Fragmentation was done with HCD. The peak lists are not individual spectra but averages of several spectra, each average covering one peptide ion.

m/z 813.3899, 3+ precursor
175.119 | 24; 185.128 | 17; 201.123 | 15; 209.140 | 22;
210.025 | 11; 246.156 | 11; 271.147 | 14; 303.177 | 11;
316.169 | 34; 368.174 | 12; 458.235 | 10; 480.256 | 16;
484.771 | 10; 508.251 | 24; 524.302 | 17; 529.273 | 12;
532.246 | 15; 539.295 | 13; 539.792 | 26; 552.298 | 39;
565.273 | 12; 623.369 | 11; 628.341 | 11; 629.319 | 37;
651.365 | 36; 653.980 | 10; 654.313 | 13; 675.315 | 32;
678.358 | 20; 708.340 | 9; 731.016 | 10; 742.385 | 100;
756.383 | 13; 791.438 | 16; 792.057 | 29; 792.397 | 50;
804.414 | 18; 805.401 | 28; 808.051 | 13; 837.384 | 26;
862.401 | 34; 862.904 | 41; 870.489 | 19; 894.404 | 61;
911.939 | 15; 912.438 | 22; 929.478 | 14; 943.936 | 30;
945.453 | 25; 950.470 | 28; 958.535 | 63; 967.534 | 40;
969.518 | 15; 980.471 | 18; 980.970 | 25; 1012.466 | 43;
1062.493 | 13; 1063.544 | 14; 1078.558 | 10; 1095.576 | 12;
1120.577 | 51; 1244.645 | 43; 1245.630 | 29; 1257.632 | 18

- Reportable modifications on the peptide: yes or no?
  Yes, the peptide is modified: oxidation on M11.

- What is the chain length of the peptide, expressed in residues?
  Residues: 24.

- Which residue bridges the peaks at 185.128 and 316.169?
  Gap 131.041: methionine (M), residue mass 131.040.

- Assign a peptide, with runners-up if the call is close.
  - ALMVHVGGDNM(+15.99)SDQPKPLGGGGER: 0.99

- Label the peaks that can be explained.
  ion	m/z
y1	175.12
b2	185.13
b3	316.17
int(MVH)	368.17
a5	524.30
y6	532.25
y11-H2O(2+)	539.30
y11-NH3(2+)	539.79
b5	552.30
a6	623.37
b6	651.37
y21(3+)	708.34
y8	742.39
prec-CH4SO(3+)	792.06
prec-CH4SO(3+) isotope	792.40
y16(2+)	837.38
y18-CH4SO(2+)	862.40
y18-CH4SO(2+) isotope	862.90
y18(2+)	894.40
y19-CH4SO(2+)	911.94
y19-CH4SO(2+) isotope	912.44
y19(2+)	943.94
b18-NH3(2+)	945.45
y10	967.53
y20-CH4SO(2+)	980.47
y20-CH4SO(2+) isotope	980.97
y20(2+)	1012.47
y11-NH3	1078.56